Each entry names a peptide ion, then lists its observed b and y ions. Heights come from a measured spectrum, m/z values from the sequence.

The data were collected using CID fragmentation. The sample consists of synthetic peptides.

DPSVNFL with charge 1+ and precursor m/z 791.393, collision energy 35
300.119 2 b3
393.213 5 y3
399.187 7 b4
492.282 2 y4
513.230 24 b5
579.314 2 y5
660.299 100 b6
676.366 2 y6

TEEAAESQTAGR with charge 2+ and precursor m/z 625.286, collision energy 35
231.098 65 b2
232.140 94 y2
303.178 39 y3
360.140 54 b3
404.225 100 y4
431.177 56 b4
502.214 62 b5
510.241 17 y10^2
532.284 41 y5
574.763 7 y11^2
619.316 98 y6
631.257 2 b6
718.289 22 b7
748.358 85 y7
819.396 74 y8
846.348 15 b8
890.433 35 y9
947.395 18 b9
1018.432 20 b10
1019.475 100 y10
1075.454 2 b11

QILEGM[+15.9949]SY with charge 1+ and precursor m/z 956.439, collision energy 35
355.234 6 b3
416.149 5 y3
473.170 11 y4
484.277 24 b4
541.298 16 b5
602.213 31 y5
688.333 53 b6
715.297 100 y6
775.365 51 b7
828.381 3 y7

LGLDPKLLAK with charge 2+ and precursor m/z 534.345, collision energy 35
171.113 6 b2
218.150 4 y2
284.197 8 b3
286.710 1 y5^2
331.234 5 y3
335.237 22 y6^2
369.231 1 b7^2
392.750 6 y7^2
399.224 52 b4
444.318 6 y4
449.292 27 y8^2
461.292 1 b9^2
477.803 63 y9^2
496.277 2 b5
572.413 2 y5
624.372 2 b6
669.466 100 y6
737.456 4 b7
784.493 23 y7
850.540 11 b8
897.577 7 y8
921.577 16 b9
954.598 6 y9

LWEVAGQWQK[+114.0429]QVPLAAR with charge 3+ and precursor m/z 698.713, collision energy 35
264.169 2 y5^2
300.171 15 b2
317.193 1 y3
429.213 9 b3
430.277 3 y4
498.801 11 y8^2
527.330 68 y5
528.282 25 b4
562.830 4 y9^2
599.319 10 b5
626.398 10 y6
656.340 9 b6
670.841 7 b10^2
719.899 1 y11^2
734.870 8 b11^2
748.410 16 y12^2
754.457 8 y7
784.399 100 b7
833.463 14 y14^2
889.473 9 b14^2
897.984 26 y15^2
970.478 5 b8
991.024 2 y16^2
996.595 1 y8
1098.537 4 b9

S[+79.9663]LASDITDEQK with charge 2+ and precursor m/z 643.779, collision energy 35
275.171 8 y2
281.090 15 b2
310.648 2 y5^2
352.127 49 b3
367.190 1 y6^2
404.214 17 y3
424.703 1 y7^2
439.159 11 b4
503.738 14 y9^2
519.241 28 y4
554.186 7 b5
560.280 6 y10^2
620.289 84 y5
667.270 4 b6
733.373 31 y6
768.318 6 b7
848.400 29 y7
883.344 11 b8
935.432 100 y8
1006.469 36 y9
1012.387 6 b9
1140.446 5 b10

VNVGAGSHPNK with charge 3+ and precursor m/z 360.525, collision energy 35
214.119 27 b2
291.653 1 y5^2
313.187 9 b3
320.164 12 y6^2
384.193 68 y8^2
433.728 100 y9^2
490.749 42 y10^2
639.321 1 y6
767.379 1 y8

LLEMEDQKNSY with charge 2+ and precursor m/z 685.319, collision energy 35
227.175 18 b2
269.113 18 y2
320.158 1 y5^2
356.218 19 b3
383.156 5 y3
487.258 13 b4
494.244 5 b8^2
511.251 21 y4
551.266 12 b9^2
572.235 33 y9^2
594.782 100 b10^2
616.301 21 b5
628.777 4 y10^2
639.310 18 y5
731.328 18 b6
754.337 26 y6
859.387 15 b7
883.379 22 y7
987.482 19 b8
1014.420 27 y8
1101.525 27 b9
1143.462 27 y9
1188.557 13 b10

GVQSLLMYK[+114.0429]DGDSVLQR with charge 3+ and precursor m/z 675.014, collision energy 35
285.156 4 b3
303.178 2 y2
372.188 2 b4
387.709 1 y7^2
416.262 13 y3
445.222 2 y8^2
485.272 11 b5
515.330 5 y4
566.291 11 y9^2
567.802 5 b9^2
598.356 9 b6
602.362 9 y5
625.316 6 b10^2
647.823 34 y10^2
653.827 6 b11^2
711.340 7 b12^2
713.343 22 y11^2
717.389 5 y6
729.396 9 b7
754.856 5 b13^2
769.885 100 y12^2
774.410 8 y7
804.390 7 b14^2
826.427 13 y13^2
860.932 6 b15^2
869.943 46 y14^2
889.437 15 y8
892.460 5 b8
924.962 14 b16^2
933.973 22 y15^2

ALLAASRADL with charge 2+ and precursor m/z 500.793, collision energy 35
185.128 30 b2
247.129 28 y2
298.213 45 b3
316.672 1 y6^2
318.166 12 y3
342.214 7 b7^2
352.190 2 y7^2
369.250 59 b4
377.732 2 b8^2
408.732 83 y8^2
435.246 94 b9^2
440.287 46 b5
465.274 8 y9^2
474.267 23 y4
527.319 15 b6
561.299 66 y5
632.336 96 y6
683.420 33 b7
703.373 100 y7
754.457 62 b8
816.457 68 y8
869.484 74 b9